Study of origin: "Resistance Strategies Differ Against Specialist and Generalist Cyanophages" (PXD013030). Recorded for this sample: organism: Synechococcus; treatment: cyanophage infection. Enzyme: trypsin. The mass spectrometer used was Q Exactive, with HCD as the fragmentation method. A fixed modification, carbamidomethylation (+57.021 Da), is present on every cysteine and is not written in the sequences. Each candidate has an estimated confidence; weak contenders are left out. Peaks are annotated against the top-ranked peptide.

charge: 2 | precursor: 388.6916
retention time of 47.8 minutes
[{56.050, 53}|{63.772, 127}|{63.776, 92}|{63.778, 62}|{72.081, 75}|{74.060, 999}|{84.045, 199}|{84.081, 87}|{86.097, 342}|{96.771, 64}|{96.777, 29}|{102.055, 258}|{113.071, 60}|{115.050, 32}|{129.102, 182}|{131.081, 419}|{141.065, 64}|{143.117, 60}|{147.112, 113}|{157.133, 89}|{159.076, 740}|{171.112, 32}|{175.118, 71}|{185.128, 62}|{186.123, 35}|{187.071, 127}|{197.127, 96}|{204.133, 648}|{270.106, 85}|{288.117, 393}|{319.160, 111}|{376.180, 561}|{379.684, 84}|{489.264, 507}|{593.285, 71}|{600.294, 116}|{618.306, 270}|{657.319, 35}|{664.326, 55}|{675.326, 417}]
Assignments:
147.112: y1 +K
204.133: y2 +G
319.160: y3 +D
376.180: y4 +G
489.264: y5 +I
618.306: y6 +E
675.326: y7 +G
159.076: b2 +TG
288.117: b3 +E
129.102: y1-H2O
186.123: y2-H2O
600.294: y6-H2O
657.319: y7-H2O
141.065: b2-H2O
270.106: b3-H2O
74.060: a1
131.081: a2
379.684: parent-H2O^2+
143.117: int(IG-CO)
171.112: int(IG)
187.071: int(GE)
84.045: Imm-E-H2O
84.081: Imm-K-NH3
86.097: Imm-L/I
102.055: Imm-E
Sequence: TGEIGDGK, probability 0.99
PTMs: none | Precursor mass error: -3.3 ppm | Share of listed intensity explained: 87% | Cleavages seen: 7 of 7 | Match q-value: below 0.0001 | Observed mass: 775.369 Da | Residues the ladder does not order: none